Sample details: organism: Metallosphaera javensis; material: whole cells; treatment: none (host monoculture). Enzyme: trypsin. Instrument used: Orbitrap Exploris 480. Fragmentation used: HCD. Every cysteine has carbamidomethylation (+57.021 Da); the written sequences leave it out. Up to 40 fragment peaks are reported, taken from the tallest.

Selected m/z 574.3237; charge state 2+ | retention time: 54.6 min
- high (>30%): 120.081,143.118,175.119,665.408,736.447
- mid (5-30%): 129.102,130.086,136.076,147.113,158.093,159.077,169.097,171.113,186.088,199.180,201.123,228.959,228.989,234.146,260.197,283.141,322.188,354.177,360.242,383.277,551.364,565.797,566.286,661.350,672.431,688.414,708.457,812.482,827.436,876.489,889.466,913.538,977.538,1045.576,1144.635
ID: GITGM(+15.99)ALDILK (very high)
Chemical formula: C50H90N12O16S
Calculated mass: 1146.6318 Da
Precursor error: +0.9 ppm
Backbone bonds with an ion: 5 of 10
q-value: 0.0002
Order taken from the database: G1-I2, G4-M5, A6-I9
Identified fragments:
m/z 129.102: y(1)-18
m/z 130.086: y(1)-17
m/z 143.118: a(2)
m/z 147.113: y(1)
m/z 171.113: b(2)
m/z 260.197: y(2)
m/z 672.431: y(6)
m/z 876.489: y(8)
m/z 913.538: y(9)-64
m/z 977.538: y(9)